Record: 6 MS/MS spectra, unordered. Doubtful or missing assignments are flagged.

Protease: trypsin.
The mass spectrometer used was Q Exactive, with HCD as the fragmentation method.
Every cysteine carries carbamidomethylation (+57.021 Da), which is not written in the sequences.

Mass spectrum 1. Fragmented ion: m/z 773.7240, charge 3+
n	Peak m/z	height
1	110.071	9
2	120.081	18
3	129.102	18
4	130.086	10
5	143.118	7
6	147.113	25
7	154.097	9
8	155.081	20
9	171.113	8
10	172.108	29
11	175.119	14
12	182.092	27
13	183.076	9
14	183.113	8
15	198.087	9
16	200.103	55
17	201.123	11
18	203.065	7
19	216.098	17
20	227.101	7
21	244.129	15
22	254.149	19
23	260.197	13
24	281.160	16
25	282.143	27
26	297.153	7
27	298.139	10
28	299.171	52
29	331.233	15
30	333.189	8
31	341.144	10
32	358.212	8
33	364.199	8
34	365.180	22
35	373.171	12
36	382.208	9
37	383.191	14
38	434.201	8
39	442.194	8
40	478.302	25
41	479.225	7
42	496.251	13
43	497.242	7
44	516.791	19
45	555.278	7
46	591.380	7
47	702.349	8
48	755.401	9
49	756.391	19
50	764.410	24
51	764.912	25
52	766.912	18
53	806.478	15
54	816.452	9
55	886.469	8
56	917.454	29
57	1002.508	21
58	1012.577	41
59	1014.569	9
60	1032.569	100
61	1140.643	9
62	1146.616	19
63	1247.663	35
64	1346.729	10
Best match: DSIGLGEDGPTHQPVEQLASLR, 0.90
Modifications: none
Mass error: -0.0 ppm
Explained intensity: 17%
Assignments:
* 110.071 = H immonium
* 175.119 = y1
* 203.065 = b2
* 298.139 = b3-H2O
* 358.212 = y3-NH3
* 373.171 = b4
* 766.912 = y14++
* 816.452 = y7
* 917.454 = y17++
* 1002.508 = y19++
* 1012.577 = y9
* 1140.643 = y10

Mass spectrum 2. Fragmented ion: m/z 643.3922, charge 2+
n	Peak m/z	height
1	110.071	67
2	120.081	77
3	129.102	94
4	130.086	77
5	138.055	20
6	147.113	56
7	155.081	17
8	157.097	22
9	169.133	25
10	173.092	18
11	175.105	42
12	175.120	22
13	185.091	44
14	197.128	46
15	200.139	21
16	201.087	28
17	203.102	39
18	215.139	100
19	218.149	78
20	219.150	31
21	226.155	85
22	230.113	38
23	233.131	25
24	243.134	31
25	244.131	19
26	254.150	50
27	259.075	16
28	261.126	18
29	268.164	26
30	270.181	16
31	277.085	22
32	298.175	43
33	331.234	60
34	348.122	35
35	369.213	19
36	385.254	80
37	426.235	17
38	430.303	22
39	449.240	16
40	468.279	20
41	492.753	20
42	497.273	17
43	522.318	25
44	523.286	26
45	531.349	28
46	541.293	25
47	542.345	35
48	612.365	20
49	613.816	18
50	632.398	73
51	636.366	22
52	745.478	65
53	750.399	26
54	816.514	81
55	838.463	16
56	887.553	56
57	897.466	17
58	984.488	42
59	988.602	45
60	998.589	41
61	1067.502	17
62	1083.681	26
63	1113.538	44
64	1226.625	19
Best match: TTLT(-h2o)AAITTVLAK, 0.30 / T(-h2o)TLTAAITTVLAK, 0.10 / TT(-h2o)LTAAITTVLAK, 0.10
Localization is not certain.
Assignments for the first candidate:
* 129.102 = y1-H2O
* 130.086 = y1-NH3
* 147.113 = y1
* 175.105 = a2
* 185.091 = b2-H2O
* 200.139 = y2-H2O
* 203.102 = b2
* 218.149 = y2
* 268.164 = int. LT(-h2o)A
* 298.175 = b3-H2O
* 331.234 = y3
* 369.213 = int. TLT(-h2o)A
* 430.303 = y4
* 523.286 = b6-H2O
* 531.349 = y5
* 541.293 = b6
* 542.345 = y11++
* 632.398 = y6
* 636.366 = b7-H2O
* 745.478 = y7
* 816.514 = y8
* 838.463 = b9-H2O
* 887.553 = y9
* 1083.681 = y11

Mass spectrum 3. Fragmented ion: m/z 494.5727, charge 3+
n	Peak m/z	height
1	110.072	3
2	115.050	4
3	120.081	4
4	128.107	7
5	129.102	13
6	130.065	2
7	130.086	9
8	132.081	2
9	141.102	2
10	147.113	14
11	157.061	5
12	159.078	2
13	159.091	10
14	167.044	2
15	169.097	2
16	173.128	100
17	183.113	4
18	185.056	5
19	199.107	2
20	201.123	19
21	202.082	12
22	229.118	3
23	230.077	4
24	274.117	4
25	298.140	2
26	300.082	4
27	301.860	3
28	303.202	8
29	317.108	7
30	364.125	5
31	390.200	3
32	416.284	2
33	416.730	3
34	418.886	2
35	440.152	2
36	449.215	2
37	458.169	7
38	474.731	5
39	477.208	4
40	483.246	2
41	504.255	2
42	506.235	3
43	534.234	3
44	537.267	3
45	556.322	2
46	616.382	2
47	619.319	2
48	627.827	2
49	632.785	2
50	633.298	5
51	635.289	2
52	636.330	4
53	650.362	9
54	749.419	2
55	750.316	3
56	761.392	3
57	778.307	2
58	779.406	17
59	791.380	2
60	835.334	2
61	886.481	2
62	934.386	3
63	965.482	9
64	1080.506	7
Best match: SLSNDWED(-h2o)HLGVK, 0.85
Modifications: dehydration on D8
Mass error: +1.1 ppm
Explained intensity: 70%
Assignments:
* 110.072 = H immonium
* 129.102 = y1-H2O
* 130.086 = y1-NH3
* 147.113 = y1
* 159.091 = W immonium
* 173.128 = a2
* 183.113 = b2-H2O
* 201.123 = b2
* 202.082 = int. SN
* 230.077 = int. ND
* 303.202 = y3
* 317.108 = int. SND
* 364.125 = int. ED(-h2o)H
* 390.200 = y7++
* 416.284 = y4
* 474.731 = y8-NH3++
* 477.208 = int. ED(-h2o)HL
* 483.246 = y8++
* 632.785 = y11-NH3++
* 650.362 = y6
* 761.392 = y7-H2O
* 779.406 = y7
* 965.482 = y8
* 1080.506 = y9

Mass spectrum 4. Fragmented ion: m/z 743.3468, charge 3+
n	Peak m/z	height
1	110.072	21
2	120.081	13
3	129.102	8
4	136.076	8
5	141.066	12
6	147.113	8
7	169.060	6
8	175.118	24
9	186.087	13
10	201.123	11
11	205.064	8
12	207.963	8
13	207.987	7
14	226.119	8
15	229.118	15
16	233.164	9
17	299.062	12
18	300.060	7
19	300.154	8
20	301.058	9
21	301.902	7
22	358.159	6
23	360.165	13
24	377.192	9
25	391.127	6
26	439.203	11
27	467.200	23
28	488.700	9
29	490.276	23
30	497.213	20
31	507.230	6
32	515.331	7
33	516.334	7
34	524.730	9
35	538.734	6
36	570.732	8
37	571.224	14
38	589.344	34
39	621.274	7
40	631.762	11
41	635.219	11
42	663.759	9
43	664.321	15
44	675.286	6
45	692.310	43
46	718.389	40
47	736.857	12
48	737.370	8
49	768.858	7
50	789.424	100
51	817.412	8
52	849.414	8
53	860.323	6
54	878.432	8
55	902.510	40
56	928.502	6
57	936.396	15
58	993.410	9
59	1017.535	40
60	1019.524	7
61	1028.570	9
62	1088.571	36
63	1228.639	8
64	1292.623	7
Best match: ANSGHPGAPM(ox)GMADIAEVLW(diox)R, 0.20 / ANSGHPGAPM(ox)GM(diox)ADIAEVLWR, 0.15
Localization is not certain.
Assignments for the first candidate:
* 110.072 = H immonium
* 169.060 = b2-NH3
* 175.118 = y1
* 186.087 = b2
* 226.119 = int. PGA
* 300.154 = int. ADI
* 439.203 = a5
* 467.200 = b5
* 488.700 = b11-NH3++
* 497.213 = b11++
* 621.274 = b7
* 675.286 = b8-NH3
* 692.310 = b8
* 736.857 = y13-CH4SO++
* 768.858 = y13++
* 936.396 = b10
* 993.410 = b11
* 1292.623 = y11

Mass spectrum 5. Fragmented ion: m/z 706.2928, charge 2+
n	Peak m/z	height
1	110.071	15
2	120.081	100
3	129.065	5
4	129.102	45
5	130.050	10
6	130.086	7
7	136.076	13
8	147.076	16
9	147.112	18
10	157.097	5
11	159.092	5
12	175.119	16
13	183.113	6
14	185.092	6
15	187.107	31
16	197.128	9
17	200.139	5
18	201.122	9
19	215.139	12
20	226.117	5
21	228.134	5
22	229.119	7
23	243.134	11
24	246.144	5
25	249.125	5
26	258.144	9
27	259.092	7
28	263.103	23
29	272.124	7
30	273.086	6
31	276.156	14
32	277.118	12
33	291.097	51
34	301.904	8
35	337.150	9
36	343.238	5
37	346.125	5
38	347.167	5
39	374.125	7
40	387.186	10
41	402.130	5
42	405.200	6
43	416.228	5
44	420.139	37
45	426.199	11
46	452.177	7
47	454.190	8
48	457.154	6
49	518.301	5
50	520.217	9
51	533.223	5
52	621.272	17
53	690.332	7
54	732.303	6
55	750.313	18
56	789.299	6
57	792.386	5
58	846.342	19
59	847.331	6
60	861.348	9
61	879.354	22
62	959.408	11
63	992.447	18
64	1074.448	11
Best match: (fo)-DFELEETDEEK, 0.85
Modifications: formylation on the N-terminus
Mass error: +2.5 ppm
Explained intensity: 60%
Assignments:
* 120.081 = F immonium
* 129.102 = y1-H2O
* 130.086 = y1-NH3
* 147.112 = y1
* 215.139 = int. EL-CO
* 243.134 = int. EL
* 249.125 = int. FE-CO
* 258.144 = y2-H2O
* 259.092 = int. EE
* 263.103 = a2
* 273.086 = b2-H2O
* 276.156 = y2
* 277.118 = int. FE
* 291.097 = b2
* 346.125 = int. ETD
* 387.186 = y3-H2O
* 402.130 = b3-H2O
* 405.200 = y3
* 420.139 = b3
* 520.217 = y4
* 533.223 = b4
* 621.272 = y5
* 732.303 = y6-H2O
* 750.313 = y6
* 861.348 = y7-H2O
* 879.354 = y7
* 992.447 = y8

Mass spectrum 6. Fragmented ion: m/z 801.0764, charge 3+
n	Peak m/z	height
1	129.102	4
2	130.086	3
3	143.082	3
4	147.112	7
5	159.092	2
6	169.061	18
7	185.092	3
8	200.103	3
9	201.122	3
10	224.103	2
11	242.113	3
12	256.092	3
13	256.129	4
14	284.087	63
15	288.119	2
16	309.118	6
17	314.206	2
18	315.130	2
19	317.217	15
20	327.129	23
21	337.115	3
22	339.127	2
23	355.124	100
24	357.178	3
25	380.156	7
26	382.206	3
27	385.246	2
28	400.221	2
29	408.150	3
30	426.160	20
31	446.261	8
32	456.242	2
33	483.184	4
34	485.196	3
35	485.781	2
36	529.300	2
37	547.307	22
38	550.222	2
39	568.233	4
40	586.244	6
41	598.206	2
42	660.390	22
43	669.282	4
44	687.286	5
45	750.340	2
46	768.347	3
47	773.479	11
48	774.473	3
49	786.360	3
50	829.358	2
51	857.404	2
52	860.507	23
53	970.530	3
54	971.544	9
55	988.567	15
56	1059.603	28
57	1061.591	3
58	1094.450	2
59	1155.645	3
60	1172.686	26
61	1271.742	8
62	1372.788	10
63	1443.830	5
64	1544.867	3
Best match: AN(-nh3)DAAGDGTTTATVLAQSIITEGLK, 0.75
Assignments:
* 129.102 = y1-H2O
* 130.086 = y1-NH3
* 143.082 = int. AA
* 147.112 = y1
* 169.061 = b2
* 200.103 = int. AQ
* 201.122 = int. TV
* 256.092 = a3
* 284.087 = b3
* 288.119 = int. TEG
* 314.206 = int. TVL
* 315.130 = int. DAAG
* 317.217 = y3
* 327.129 = a4
* 337.115 = b4-H2O
* 355.124 = b4
* 385.246 = int. ATVL
* 400.221 = int. LAQS
* 408.150 = b5-H2O
* 426.160 = b5
* 446.261 = y4
* 483.184 = b6
* 485.781 = y9-H2O++
* 529.300 = y5-H2O
* 547.307 = y5
* 598.206 = b7
* 660.390 = y6
* 773.479 = y7
* 860.507 = y8
* 971.544 = y9-NH3
* 988.567 = y9
* 1059.603 = y10
* 1155.645 = y11-NH3
* 1172.686 = y11
* 1271.742 = y12
* 1372.788 = y13
* 1443.830 = y14
* 1544.867 = y15